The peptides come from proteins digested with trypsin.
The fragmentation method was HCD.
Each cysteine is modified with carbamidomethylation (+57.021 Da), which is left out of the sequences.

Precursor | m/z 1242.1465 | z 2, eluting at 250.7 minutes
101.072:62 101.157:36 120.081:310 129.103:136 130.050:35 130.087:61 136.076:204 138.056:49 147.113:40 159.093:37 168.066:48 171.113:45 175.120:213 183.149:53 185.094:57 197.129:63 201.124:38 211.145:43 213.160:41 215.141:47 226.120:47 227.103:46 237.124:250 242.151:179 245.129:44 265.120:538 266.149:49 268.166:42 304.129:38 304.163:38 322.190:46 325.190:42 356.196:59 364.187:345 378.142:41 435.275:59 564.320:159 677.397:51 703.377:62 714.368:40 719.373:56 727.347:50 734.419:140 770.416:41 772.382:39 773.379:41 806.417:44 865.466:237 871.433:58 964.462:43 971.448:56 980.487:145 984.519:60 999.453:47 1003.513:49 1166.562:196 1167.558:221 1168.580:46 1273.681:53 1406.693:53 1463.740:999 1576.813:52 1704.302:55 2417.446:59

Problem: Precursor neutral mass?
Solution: The neutral mass is 2482.278 Da, from (m/z − 1.00728) × 2.

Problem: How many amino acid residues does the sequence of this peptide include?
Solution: It has 21 residues.

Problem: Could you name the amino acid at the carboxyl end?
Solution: Arginine (R).

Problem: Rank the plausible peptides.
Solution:
* TYVLQNSTLPSIWDMGLELFR	99%

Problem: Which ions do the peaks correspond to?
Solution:
101.072: imm Q
120.081: imm F
136.076: imm Y
159.093: imm W
171.113: GL internal
175.120: y1
183.149: LP-CO internal
185.094: PS internal
197.129: TL-H2O internal
201.124: SI internal
211.145: LP internal
213.160: VL internal
215.141: TL internal
237.124: a2
242.151: LQ internal
265.120: b2
322.190: y2
356.196: LQN internal
364.187: b3
435.275: y3
564.320: y4
677.397: y5
719.373: b6
734.419: y6
806.417: b7
865.466: y7
980.487: y8
1003.513: b9-NH3
1166.562: y9
1167.558: y9 isotope
1463.740: y12
1576.813: y13

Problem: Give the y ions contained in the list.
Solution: y1, y2, y3, y4, y5, y6, y7, y8, y9, y12 and y13.